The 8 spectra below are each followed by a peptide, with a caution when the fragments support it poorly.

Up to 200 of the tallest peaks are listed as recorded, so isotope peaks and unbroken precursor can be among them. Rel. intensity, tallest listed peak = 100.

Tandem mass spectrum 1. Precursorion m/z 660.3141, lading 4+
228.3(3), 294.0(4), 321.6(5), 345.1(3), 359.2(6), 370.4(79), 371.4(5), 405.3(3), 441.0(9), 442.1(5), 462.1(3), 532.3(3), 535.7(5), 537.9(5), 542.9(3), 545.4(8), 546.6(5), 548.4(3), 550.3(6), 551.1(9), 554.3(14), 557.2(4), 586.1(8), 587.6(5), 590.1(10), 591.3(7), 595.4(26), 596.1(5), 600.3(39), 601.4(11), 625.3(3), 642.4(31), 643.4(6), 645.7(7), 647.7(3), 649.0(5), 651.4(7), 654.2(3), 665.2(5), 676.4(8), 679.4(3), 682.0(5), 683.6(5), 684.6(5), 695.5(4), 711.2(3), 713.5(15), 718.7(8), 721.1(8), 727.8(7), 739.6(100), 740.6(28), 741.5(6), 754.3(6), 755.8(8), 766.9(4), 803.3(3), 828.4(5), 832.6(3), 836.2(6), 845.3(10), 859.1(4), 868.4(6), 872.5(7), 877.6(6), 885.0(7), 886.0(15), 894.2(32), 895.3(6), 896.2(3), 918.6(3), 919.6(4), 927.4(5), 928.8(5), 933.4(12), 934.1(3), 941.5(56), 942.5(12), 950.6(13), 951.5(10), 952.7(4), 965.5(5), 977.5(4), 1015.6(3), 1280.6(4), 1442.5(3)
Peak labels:
y(3) +AIR: 359.2
y(4) +W: 545.4
y(5) +P: 642.4
y(6) +P: 739.6
y(6)++: 370.4
y(9)++ +M(ox)TL: 551.1
b(3) +GGI: 228.3
b(5) +NV: 441.0
b(6) +L: 554.3
b(8) +EA: 754.3
b(16)++: 894.2
b(17)++ +L: 950.6
b(16)-H3PO4++: 845.3
b(17)-H2O++: 941.5
y(5) M+1: 643.4
y(6) M+1: 740.6
Proposed peptide: GGINVLEAS(ph)M(ox)DQLNM(ox)TLPPWAIR (likely) or GGINVLEASM(ox)DQLNM(ox)T(ph)LPPWAIR (long shot)

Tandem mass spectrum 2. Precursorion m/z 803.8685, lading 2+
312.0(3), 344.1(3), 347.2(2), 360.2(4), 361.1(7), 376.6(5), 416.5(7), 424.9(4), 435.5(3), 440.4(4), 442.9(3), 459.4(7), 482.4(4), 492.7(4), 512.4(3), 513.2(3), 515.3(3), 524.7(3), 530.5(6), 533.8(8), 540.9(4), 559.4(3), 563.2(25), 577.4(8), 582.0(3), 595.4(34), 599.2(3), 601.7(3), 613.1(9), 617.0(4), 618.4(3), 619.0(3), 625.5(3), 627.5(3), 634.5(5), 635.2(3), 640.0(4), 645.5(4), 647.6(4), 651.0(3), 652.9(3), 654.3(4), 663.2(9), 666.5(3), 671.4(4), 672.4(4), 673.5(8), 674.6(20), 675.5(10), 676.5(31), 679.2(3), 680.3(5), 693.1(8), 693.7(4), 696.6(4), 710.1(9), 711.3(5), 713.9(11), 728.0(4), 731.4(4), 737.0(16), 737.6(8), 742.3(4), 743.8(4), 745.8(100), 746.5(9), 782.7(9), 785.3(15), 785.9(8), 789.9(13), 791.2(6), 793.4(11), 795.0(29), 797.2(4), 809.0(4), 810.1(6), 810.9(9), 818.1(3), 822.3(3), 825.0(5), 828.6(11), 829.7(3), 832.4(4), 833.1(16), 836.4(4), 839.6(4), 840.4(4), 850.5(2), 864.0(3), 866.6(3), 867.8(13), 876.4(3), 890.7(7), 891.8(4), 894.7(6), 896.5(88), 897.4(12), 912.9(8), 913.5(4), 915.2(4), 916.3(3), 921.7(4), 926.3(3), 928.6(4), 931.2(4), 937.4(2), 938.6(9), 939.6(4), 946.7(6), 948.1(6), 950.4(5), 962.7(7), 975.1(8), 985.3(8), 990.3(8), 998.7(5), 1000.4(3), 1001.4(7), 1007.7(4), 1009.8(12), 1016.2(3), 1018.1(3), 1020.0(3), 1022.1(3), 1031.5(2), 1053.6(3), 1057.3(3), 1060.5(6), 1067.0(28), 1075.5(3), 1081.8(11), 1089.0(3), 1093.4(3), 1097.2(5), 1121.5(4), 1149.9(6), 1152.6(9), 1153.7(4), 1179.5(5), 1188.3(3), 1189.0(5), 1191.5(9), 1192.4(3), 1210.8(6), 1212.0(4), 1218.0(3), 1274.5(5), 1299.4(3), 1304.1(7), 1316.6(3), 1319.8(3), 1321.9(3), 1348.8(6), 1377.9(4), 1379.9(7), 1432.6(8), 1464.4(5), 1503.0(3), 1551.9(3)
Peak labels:
y(3) +LQR: 416.5
y(4) +M(ox): 563.2
y(5) +I: 676.5
y(6) +Y: 839.6
y(7) +G: 896.5
y(8) +I: 1009.8
y(9)++ +G: 533.8
y(11) +GS: 1210.8
b(12): 1191.5
b(14) +LQ: 1432.6
b(12)-H3PO4: 1093.4
prec-H2O++: 795.0
y(7) M+1: 897.4
b(12) M+1: 1192.4
Proposed peptide: AAS(ph)SGSGIGYIM(ox)LQR (likely) or AASS(ph)GSGIGYIM(ox)LQR (long shot)

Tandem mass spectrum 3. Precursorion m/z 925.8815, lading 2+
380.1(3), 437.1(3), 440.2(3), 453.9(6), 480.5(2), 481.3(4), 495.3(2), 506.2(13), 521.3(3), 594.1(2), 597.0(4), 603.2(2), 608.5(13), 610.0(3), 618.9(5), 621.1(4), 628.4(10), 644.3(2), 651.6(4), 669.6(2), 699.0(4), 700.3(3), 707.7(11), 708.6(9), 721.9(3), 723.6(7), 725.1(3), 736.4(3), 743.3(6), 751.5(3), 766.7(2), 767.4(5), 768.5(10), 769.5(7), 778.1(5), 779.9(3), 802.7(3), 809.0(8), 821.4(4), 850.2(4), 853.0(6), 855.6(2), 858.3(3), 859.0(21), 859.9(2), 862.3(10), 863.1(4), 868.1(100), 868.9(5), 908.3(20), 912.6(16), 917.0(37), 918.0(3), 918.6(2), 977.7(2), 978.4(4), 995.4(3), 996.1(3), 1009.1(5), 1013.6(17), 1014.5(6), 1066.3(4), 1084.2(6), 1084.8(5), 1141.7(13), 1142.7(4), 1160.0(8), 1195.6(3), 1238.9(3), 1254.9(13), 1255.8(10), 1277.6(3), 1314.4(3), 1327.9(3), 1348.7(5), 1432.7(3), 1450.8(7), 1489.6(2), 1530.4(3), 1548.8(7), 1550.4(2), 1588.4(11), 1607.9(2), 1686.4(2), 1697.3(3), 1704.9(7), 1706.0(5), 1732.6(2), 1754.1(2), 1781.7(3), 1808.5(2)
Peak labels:
y(6): 608.5
y(7) +C(cam): 768.5
y(8) +S: 855.6
y(9) +G: 912.6
y(10) +T: 1013.6
y(11) +A: 1084.8
y(12) +G: 1141.7
y(13) +L: 1254.9
b(7): 767.4
b(15): 1548.8
b(17) +GV: 1704.9
y(7)-NH3: 751.5
b(7)-H3PO4: 669.6
b(8)-NH3: 821.4
b(10)-H2O: 978.4
b(15)-H3PO4: 1450.8
prec-H2O++: 917.0
y(10) M+1: 1014.5
y(12) M+1: 1142.7
y(13) M+1: 1255.8
b(17) M+1: 1706.0
Proposed peptide: (pyro)-QSS(ph)AC(cam)LGATGSC(cam)PAHGVK (likely) or (pyro)-QS(ph)SAC(cam)LGATGSC(cam)PAHGVK (long shot)

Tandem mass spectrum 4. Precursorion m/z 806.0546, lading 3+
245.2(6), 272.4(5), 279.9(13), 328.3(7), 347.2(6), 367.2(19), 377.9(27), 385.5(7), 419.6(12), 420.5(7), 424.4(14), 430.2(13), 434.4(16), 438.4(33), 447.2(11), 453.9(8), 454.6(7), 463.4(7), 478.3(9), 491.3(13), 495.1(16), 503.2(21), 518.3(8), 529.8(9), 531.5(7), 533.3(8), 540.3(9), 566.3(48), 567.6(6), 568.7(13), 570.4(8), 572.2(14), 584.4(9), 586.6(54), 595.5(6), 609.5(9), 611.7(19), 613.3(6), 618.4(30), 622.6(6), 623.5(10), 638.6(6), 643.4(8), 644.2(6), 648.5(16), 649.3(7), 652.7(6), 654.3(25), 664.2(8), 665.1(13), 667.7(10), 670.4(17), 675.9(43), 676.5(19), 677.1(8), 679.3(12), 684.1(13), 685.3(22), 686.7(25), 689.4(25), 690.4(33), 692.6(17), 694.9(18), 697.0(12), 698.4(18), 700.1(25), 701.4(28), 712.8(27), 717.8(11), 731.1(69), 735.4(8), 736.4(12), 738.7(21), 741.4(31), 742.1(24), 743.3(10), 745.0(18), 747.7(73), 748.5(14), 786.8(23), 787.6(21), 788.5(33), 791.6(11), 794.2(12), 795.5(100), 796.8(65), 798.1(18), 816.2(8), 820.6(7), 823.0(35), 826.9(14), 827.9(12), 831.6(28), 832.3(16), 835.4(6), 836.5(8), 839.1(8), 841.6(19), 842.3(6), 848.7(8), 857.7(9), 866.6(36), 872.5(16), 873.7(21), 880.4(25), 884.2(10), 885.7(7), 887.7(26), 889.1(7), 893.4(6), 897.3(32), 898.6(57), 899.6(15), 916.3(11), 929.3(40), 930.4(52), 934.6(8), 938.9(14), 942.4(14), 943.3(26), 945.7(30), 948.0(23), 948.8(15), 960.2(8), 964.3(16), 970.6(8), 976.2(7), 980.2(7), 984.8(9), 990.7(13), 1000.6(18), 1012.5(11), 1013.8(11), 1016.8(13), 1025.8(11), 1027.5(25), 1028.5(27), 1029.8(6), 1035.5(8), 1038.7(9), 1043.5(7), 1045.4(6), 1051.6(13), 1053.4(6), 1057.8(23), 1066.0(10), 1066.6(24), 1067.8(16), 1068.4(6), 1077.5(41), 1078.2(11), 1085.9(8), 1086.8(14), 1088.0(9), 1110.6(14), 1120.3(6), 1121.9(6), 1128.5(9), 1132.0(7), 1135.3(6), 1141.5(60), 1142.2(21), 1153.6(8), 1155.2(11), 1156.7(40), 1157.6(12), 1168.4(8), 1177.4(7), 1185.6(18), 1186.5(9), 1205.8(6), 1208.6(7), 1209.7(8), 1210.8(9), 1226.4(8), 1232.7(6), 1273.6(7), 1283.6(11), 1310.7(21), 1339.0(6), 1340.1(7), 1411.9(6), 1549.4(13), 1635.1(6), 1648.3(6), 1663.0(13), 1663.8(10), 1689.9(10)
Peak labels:
y(3) +TAR: 347.2
y(5)++ +AA: 245.2
y(6) +P: 586.6
y(9) +SPA: 841.6
y(14)++: 675.9
y(17)++ +APA: 795.5
y(19)++ +AA: 866.6
y(23)++: 1029.8
b(8): 685.3
b(11) +AAA: 898.6
b(13) +PA: 1066.6
b(16)++ +PAS(ph): 701.4
b(17)++ +S: 745.0
b(18)++ +S: 788.5
b(24)++: 1035.5
b(19)-H2O++: 823.0
b(20)++ or b(11)-H2O: 880.4
b(11) M+1: 899.6
b(13) M+1: 1067.8
Proposed peptide: TAGELAAAAAAPAPAS(ph)SSSPAPAATAR (toss-up) or TAGELAAAAAAPAPASS(ph)SSPAPAATAR (long shot) or TAGELAAAAAAPAPASSS(ph)SPAPAATAR (long shot) or TAGELAAAAAAPAPASSSS(ph)PAPAATAR (long shot)

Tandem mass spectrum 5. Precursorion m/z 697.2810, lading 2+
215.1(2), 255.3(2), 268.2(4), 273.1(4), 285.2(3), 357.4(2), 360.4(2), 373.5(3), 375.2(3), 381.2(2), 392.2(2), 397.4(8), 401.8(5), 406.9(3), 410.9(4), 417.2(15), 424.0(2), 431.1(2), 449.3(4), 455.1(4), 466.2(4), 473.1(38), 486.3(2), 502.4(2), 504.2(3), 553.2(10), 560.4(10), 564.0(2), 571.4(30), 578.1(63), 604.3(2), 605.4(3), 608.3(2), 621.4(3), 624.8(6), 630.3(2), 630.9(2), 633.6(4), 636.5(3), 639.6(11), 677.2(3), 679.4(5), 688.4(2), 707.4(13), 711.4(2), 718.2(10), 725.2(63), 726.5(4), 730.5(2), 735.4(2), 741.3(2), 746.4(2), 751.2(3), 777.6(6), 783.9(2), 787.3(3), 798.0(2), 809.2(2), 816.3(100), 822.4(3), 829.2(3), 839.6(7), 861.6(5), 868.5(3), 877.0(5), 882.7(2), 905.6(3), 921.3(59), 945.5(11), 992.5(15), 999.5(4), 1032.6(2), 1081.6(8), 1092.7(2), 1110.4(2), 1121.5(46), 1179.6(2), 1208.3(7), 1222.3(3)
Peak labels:
y(2) +SS(ph): 273.1
y(4) +AE: 473.1
y(7) +FPV: 816.3
y(8) +E: 945.5
b(2) +DV: 215.1
b(4) +SF: 449.3
b(5) +E: 578.1
b(6) +F: 725.2
b(7) +P: 822.4
b(8) +V: 921.3
b(9) +A: 992.5
b(10) +E: 1121.5
y(4)-H3PO4: 375.2
y(4)-H2O: 455.1
y(6)-H3PO4: 571.4
y(7)-H3PO4: 718.2
y(10)-H3PO4: 1081.6
b(5)-H2O: 560.4
b(6)-H2O: 707.4
Proposed peptide: DVSFEFPVAESS(ph) (very likely) or DVSFEFPVAES(ph)S (long shot)
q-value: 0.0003

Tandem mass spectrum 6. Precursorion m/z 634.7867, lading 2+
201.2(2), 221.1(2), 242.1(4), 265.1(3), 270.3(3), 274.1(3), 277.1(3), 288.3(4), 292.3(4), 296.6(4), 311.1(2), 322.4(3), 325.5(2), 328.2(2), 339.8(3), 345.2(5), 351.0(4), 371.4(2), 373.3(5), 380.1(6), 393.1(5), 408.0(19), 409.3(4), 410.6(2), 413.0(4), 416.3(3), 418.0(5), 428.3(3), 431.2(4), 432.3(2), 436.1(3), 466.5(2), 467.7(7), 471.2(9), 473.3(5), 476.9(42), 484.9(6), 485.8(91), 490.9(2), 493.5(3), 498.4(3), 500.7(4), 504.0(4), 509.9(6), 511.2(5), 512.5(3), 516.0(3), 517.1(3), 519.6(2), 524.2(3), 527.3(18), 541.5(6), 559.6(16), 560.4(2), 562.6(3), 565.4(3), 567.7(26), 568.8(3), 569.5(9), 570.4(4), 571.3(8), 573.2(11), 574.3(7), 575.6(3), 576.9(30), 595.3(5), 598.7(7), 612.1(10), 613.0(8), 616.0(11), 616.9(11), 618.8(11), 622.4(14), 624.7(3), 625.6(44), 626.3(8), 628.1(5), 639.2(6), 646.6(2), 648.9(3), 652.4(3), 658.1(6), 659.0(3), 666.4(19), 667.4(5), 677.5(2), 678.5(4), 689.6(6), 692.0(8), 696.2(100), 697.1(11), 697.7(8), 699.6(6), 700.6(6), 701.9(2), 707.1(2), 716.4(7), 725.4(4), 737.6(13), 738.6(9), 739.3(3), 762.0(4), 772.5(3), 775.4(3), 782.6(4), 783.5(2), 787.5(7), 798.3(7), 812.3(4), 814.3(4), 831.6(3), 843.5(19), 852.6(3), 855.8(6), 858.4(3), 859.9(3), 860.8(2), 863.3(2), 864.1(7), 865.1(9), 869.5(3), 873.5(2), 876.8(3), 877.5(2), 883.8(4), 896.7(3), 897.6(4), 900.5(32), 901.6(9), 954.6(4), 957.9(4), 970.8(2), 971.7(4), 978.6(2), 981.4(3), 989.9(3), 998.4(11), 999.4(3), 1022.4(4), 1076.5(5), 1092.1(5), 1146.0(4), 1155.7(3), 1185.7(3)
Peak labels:
y(2) +LR: 288.3
y(6): 696.2
y(7) +F: 843.5
y(8) +G: 900.5
b(2) +EA: 201.2
b(6): 573.2
b(10): 981.4
y(5)-H3PO4: 541.5
y(5)-NH3: 622.4
y(9)-H3PO4: 873.5
y(10)-H3PO4++: 485.8
b(5)-H2O: 408.0
b(11)-H2O: 1076.5
prec-H2O++: 625.6
y(6) M+1: 697.1
y(8) M+1: 901.6
Proposed peptide: EAPAGFGPS(ph)SLR (likely) or EAPAGFGPSS(ph)LR (long shot)

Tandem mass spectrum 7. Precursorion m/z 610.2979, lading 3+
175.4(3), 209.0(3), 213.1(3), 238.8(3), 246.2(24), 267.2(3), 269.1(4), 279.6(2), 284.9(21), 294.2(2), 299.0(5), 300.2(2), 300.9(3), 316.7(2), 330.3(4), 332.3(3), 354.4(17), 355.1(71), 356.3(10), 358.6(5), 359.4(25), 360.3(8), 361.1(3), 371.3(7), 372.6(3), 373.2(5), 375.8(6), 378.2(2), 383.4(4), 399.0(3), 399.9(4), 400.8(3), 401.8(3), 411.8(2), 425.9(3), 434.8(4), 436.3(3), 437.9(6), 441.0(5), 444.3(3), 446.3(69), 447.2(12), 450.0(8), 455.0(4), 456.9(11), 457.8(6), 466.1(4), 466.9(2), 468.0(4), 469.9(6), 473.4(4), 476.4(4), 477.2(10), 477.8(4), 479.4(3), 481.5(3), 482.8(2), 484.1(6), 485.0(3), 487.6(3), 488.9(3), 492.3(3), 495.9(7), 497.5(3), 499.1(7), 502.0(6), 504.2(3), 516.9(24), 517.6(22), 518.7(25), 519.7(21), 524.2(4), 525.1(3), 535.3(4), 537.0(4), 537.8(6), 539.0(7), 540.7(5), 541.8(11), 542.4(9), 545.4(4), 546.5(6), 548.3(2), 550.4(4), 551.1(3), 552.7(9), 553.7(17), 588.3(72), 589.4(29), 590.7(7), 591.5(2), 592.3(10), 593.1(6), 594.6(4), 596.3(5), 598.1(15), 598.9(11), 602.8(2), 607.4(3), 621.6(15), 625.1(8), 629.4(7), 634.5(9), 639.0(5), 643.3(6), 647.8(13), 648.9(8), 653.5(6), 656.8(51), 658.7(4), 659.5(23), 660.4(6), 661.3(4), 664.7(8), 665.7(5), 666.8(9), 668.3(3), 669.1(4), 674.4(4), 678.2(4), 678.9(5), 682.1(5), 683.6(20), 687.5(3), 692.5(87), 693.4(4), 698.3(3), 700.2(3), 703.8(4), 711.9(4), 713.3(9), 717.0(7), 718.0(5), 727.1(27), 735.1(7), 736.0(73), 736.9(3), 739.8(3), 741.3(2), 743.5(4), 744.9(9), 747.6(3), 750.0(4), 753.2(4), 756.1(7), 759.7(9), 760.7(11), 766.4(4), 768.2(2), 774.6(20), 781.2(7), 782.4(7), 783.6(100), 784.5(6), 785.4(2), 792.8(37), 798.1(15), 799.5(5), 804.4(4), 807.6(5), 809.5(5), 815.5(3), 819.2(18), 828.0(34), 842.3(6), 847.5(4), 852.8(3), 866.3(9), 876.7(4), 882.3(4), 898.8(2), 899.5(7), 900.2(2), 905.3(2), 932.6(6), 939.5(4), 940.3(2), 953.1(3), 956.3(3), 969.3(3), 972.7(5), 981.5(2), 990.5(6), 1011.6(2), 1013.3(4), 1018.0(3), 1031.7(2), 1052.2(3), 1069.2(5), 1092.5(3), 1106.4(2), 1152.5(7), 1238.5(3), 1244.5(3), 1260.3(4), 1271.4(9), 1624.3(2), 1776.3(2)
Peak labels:
y(2) +AR: 246.2
y(3) +L: 359.4
y(4) +S: 446.3
y(5) +A: 517.6
y(6) +A: 588.3
y(7) +A: 659.5
y(8) +T: 760.7
y(11) +TGL: 1031.7
y(15)++: 744.9
b(13)++: 656.8
b(14)++ +A: 692.5
b(15)++ +S: 736.0
b(16)++ +L: 792.8
b(17)++ +A: 828.0
y(10)-H2O++: 456.9
b(13)-H2O++: 647.8
b(14)-H2O++: 683.6
b(15)-H2O++: 727.1
b(16)-H2O++: 783.6
b(17)-H2O++: 819.2
b(12)++ or y(13)-NH3++: 621.6
y(3) M+1: 360.3
y(4) M+1: 447.2
y(6) M+1: 589.4
y(7) M+1: 660.4
Proposed peptide: S(ph)SSTQNLTGLTAAASLAR (long shot) or SSST(ph)QNLTGLTAAASLAR (long shot) or SSS(ph)TQNLTGLTAAASLAR (long shot) or SS(ph)STQNLTGLTAAASLAR (long shot)

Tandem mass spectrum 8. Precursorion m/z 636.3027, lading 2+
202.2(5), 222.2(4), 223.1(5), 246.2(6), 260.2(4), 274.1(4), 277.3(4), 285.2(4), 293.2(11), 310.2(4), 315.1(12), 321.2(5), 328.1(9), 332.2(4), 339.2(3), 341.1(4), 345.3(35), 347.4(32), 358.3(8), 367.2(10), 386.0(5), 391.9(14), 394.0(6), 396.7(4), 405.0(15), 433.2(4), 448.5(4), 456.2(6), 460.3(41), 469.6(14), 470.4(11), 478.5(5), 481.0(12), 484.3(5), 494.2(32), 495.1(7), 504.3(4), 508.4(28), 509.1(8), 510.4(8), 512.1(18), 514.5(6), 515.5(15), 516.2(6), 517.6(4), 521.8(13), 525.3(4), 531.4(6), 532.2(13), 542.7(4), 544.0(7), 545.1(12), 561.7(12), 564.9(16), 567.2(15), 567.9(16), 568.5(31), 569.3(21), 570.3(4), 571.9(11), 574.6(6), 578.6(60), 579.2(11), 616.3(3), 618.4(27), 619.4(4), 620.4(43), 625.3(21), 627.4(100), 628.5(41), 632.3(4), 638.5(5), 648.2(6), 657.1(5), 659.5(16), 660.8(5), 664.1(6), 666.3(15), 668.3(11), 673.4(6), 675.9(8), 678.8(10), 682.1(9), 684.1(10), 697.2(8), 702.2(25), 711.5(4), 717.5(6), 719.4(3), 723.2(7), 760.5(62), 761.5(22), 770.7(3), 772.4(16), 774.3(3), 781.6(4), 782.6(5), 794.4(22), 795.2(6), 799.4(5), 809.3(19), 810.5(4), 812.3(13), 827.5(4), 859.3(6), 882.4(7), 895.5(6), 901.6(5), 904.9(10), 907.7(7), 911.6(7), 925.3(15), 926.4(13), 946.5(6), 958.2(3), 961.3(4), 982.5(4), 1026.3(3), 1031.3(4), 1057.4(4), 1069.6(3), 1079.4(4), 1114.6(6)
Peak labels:
y(2) +AR: 246.2
y(3) +T: 347.4
y(4) +L: 460.3
y(5) +A: 531.4
y(7) +AG: 659.5
y(8) +T: 760.5
y(10) +SV: 946.5
b(5): 512.1
b(7) +TA: 684.1
b(9) +GA: 812.3
b(10) +L: 925.3
b(4)-H3PO4: 315.1
b(5)-H2O: 494.2
b(7)-H2O: 666.3
b(8)-H2O: 723.2
b(9)-H2O: 794.4
b(10)-H3PO4: 827.5
b(12)-H2O: 1079.4
a(5): 484.3
prec-H2O++: 627.4
b(5)-H2O M+1: 495.1
y(8) M+1: 761.5
b(9)-H2O M+1: 795.2
Proposed peptide: GTS(ph)SVTAGALTAR (likely) or GT(ph)SSVTAGALTAR (long shot) or GTSS(ph)VTAGALTAR (long shot)

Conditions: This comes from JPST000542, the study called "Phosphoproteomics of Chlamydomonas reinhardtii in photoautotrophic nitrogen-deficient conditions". Digestion enzyme: trypsin. Spectra were acquired on LTQ Orbitrap. Fragment m/z values are accurate only to about 0.5.